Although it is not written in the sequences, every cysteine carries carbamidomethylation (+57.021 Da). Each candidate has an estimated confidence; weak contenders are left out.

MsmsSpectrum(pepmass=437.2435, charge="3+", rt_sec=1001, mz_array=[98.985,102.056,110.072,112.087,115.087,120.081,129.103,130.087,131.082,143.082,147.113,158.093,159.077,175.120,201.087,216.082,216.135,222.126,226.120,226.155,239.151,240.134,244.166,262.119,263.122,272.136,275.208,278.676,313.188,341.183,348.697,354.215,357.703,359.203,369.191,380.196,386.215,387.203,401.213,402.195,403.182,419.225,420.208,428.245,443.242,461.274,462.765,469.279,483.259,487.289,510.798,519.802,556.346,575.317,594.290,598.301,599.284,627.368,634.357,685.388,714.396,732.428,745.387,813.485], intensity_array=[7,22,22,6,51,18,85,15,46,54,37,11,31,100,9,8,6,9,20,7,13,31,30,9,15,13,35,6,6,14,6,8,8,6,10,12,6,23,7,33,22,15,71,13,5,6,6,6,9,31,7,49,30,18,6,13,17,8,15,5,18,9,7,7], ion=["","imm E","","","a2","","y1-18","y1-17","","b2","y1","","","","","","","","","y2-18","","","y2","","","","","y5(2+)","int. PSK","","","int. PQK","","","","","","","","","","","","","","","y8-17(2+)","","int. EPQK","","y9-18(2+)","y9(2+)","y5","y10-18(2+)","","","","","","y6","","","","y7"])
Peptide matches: {"AAEPQKEPSKPK": "99%"}
Chemical formula: C57H96N16O19
Calculated monoisotopic mass: 1308.7038 Da
Error: +3.7 ppm
Backbone bonds with an ion: 7 of 11
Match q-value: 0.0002
Source protein: ENTH domain-containing protein (Esi_0080_0033, D7G7A0)
Protein positions: 102-113
Species: Ectocarpus siliculosus
Precursor neutral mass: 1308.709 Da
Residues the ladder does not order: P4-Q5, P8-K10

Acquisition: Species: Ectocarpus siliculosus. Experimental condition: strain: Ec32; material: histones from isolated nuclei; extract: acid-extracted histones, SDS-PAGE gel band, protease digest. enzyme=trypsin. Fragmentation was carried out by HCD, with Q Exactive HF-X as the instrument.